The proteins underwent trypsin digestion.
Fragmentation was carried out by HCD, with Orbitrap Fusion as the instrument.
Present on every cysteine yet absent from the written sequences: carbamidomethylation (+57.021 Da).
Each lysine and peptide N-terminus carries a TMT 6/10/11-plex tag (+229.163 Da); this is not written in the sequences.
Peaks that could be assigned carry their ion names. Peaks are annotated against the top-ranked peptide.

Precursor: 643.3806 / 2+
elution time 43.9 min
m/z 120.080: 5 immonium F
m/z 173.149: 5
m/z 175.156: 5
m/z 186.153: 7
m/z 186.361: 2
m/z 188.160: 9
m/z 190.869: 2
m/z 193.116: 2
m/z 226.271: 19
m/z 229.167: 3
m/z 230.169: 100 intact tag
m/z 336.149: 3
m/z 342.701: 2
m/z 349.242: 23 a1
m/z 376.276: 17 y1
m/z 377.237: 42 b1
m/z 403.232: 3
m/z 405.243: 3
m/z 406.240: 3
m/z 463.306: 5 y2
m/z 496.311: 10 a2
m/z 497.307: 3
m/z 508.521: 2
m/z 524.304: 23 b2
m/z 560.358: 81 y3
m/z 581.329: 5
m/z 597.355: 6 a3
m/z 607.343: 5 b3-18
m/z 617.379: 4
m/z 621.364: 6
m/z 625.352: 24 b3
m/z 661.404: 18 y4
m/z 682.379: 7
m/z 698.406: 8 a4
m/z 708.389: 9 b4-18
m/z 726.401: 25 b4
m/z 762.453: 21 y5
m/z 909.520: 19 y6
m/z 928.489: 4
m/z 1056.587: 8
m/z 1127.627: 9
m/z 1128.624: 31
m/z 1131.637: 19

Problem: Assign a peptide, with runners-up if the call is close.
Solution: FFTTPSK - 99%

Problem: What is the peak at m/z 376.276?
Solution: The peak at m/z 376.276 is the ion y1, which here means the last residue (K), charge 1+.

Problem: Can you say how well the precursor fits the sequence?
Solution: Calc. m/z 643.3815, error -1.3 ppm.

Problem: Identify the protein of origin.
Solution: Ribosomal L1 domain-containing protein 1 (RSL1D1, O76021), residues 462 to 468.